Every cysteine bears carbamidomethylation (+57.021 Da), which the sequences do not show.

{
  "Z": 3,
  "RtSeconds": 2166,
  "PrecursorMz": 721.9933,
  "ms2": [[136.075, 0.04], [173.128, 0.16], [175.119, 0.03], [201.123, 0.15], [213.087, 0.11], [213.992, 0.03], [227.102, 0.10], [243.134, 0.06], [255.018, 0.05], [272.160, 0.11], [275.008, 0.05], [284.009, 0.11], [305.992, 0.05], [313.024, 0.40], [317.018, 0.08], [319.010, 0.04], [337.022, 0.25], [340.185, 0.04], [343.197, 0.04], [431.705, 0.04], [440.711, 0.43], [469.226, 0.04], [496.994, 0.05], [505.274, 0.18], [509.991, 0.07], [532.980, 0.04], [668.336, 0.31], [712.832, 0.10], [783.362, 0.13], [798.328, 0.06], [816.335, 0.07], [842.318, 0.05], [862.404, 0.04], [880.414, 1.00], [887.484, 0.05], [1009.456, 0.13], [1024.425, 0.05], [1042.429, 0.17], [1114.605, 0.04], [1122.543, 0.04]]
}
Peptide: SLAADDEGGPELEPDYGTATR (99%)
Molecular formula: C90H138N24O38 | Monoisotopic mass: 2162.9604 Da | Error: -1.1 ppm | Cleavages seen: 11 of 20 | Source protein: Splicing regulator ARVCF (ARVCF, O00192) | Residues: 267-287 | Neutral mass: 2162.958 Da | Residues the ladder does not order: S1-L2, D5-G9, P10-E11, G17-T20
Matched peaks: 136.075 is Y immonium; 173.128 is a2; 175.119 is y1; 201.123 is b2; 213.087 is PD internal; 227.102 is PE internal; 243.134 is EL internal; 272.160 is b3; 340.185 is PEL internal; 343.197 is b4; 431.705 is y8-H2O 2+; 440.711 is y8 2+; 469.226 is PELE internal; 505.274 is y5; 668.336 is y6; 783.362 is y7; 798.328 is b9-H2O; 816.335 is b9; 862.404 is y8-H2O; 880.414 is y8; 1009.456 is y9; 1024.425 is b11-H2O; 1042.429 is b11; 1122.543 is y10

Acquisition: Sample source (organism): Homo sapiens. Peptides were produced with trypsin as the protease. Fragmentation was carried out by HCD.